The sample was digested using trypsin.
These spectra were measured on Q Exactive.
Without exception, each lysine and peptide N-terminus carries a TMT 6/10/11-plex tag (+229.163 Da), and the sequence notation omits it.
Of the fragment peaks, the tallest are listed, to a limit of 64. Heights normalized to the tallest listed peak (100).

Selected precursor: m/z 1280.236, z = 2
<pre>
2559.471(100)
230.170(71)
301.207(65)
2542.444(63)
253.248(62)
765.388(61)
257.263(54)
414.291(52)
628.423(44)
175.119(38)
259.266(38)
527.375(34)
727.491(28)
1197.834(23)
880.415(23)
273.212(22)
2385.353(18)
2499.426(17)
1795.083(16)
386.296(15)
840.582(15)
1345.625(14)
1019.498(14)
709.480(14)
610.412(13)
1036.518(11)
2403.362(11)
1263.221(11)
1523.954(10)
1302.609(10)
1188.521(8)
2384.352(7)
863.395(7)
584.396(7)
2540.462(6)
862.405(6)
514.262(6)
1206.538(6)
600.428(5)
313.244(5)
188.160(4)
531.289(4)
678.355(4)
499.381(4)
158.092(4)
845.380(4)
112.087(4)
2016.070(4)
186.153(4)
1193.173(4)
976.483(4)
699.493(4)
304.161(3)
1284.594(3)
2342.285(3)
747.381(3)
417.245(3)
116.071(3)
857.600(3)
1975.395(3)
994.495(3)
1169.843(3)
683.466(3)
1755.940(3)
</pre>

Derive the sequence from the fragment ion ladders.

The 2+ precursor at m/z 1280.236 corresponds to a neutral mass of 2558.457 Da.

y ladder, read from the C-terminal end, beginning with water plus a proton (19.018):
y1 175.119: +156.101 = R
y2 304.161: +129.042 = E
y3 417.245: +113.084 = L/I
y4 531.289: +114.044 = N
y5 678.355: +147.066 = F
y6 765.388: +87.033 = S
y7 880.415: +115.027 = D
y8 1036.518: +156.103 = R
Subtracting the last y ion from MH+: 1522.95 = a gap of unknown composition

b fragments, read from the N-terminus, starting with one proton (1.007):
b1 301.207: +300.200 = A with the terminal +229.16
b2 414.291: +113.084 = L/I
b3 527.375: +113.084 = L/I
b4 628.423: +101.048 = T
b5 727.491: +99.068 = V
b6 840.582: +113.091 = L/I
b7 1197.834: +357.252 = K(+229.16)
b? 1523.954: +326.120 = a gap consistent with Y + Y
b? 1795.083: +271.129 = a gap that could be D + R
b? 2385.353: +590.270 = a gap of unknown composition
MH+ - H2O - last b ion: 156.10 = R

That gives ALLTVLK{326.120}RDSFNLER; these steps do not settle the rest. I and L are not distinguished.

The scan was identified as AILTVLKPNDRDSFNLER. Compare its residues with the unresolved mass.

The gap of 326.120 is PND, calculated 326.123.
The peptide's calculated mass is 2558.459 Da.

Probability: 99%
Explained peaks: precursor (2559.471), tag ion (230.170), b1 (301.207), y6 (765.388), b2 (414.291), b4 (628.423), y1 (175.119), b3 (527.375), b5 (727.491), b7 (1197.834), y7 (880.415), a1 (273.212), b17 (2385.353), b12 (1795.083), a2 (386.296), b6 (840.582), y8-NH3 (1019.498), b5-H2O (709.480), b4-H2O (610.412), y8 (1036.518), b10 (1523.954), y7-NH3 (863.395), y7-H2O (862.405), y4-NH3 (514.262), a4 (600.428), y4 (531.289), y5 (678.355), a3 (499.381), y1-NH3 (158.092), imm(R-NH3) (112.087), y15-NH3 (2016.070), b17 2+ (1193.173), a5 (699.493), y2 (304.161), y6-H2O (747.381), y3 (417.245), a7 (1169.843)